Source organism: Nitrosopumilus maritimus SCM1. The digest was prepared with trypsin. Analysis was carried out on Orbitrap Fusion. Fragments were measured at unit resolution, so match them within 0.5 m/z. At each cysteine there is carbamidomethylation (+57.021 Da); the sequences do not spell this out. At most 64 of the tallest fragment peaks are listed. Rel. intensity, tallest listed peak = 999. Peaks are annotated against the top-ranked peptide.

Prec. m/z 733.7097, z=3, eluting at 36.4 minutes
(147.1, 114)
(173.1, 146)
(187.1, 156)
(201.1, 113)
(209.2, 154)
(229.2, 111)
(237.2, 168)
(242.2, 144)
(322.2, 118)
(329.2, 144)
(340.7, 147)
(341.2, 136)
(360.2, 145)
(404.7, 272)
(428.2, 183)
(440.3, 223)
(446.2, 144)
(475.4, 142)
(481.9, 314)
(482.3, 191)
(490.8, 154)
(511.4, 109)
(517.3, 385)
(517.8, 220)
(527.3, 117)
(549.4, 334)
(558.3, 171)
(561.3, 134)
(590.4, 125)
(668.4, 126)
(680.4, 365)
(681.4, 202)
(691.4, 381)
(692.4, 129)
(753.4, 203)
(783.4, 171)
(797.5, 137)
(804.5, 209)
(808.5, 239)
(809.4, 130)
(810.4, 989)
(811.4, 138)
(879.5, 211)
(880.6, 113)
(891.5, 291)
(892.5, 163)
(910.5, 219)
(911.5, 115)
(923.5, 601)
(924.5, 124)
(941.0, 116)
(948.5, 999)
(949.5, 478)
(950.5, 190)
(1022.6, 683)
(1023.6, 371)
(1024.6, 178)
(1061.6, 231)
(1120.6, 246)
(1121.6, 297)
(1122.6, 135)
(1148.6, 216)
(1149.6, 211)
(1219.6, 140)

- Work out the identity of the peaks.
  147.1 is y1, 209.2 is b2, 229.2 is y2-NH3, 322.2 is b3, 340.7 is b6 2+, 360.2 is y3, 404.7 is b7 2+, 440.3 is b8 2+, 446.2 is y8 2+, 475.4 is y4, 490.8 is b9 2+, 517.3 is b10-H2O 2+, 549.4 is b5, 680.4 is b6, 681.4 is b6 isotope, 691.4 is y6, 692.4 is y6 isotope, 804.5 is y7, 808.5 is b7, 809.4 is b7 isotope, 879.5 is b8, 880.6 is b8 isotope, 891.5 is y8, 892.5 is y8 isotope, 948.5 is y9, 949.5 is y9 isotope, 1022.6 is y20-H2O 2+, 1061.6 is y10, 1120.6 is b11-H2O, 1148.6 is y11, 1219.6 is y12

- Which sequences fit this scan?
  HAINLMQATASLGSISEDNVK (confidence 99%)

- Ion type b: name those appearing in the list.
  b2, b3, b5, b6, b7, b8 and b9.

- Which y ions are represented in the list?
  y1, y3, y4, y6, y7, y8, y9, y10, y11 and y12.